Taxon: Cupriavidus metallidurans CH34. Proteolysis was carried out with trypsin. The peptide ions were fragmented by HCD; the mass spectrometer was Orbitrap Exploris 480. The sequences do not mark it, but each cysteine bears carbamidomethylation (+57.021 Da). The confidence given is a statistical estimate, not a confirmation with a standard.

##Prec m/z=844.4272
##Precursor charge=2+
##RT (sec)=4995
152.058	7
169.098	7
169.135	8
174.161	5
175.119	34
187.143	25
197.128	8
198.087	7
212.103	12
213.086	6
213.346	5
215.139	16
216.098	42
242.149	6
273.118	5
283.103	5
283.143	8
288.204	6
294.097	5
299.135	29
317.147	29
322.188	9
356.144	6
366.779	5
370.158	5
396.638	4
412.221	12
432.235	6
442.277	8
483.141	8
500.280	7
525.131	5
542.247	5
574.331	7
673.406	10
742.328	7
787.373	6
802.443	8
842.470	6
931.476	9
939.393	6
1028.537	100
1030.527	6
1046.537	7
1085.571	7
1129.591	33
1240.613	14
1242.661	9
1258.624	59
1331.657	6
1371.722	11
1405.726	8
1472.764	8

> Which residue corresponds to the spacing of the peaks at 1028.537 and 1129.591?
A difference of 101.054 is observed; it matches threonine (T), residue mass 101.048.

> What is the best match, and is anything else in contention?
TNTIETPEEVANTLR
Posterior probability: 99%
Runners-up: nothing close

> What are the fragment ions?
y1 +R: 175.12
y2 +L: 288.20
y5 +ANT: 574.33
y6 +V: 673.41
y7 +E: 802.44
y8 +E: 931.48
y9 +P: 1028.54
y10 +T: 1129.59
y11 +E: 1258.62
y12 +I: 1371.72
y13 +T: 1472.76
b2 +TN: 216.10
b3 +T: 317.15
y11-H2O: 1240.61
b2-H2O: 198.09
b3-H2O: 299.14
b4-H2O: 412.22
b5-NH3: 542.25
internal TI-CO: 187.14
internal TI-H2O: 197.13
internal TI: 215.14
internal PEE: 356.14

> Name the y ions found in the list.
y1, y2, y5, y6, y7, y8, y9, y10, y11, y12 and y13.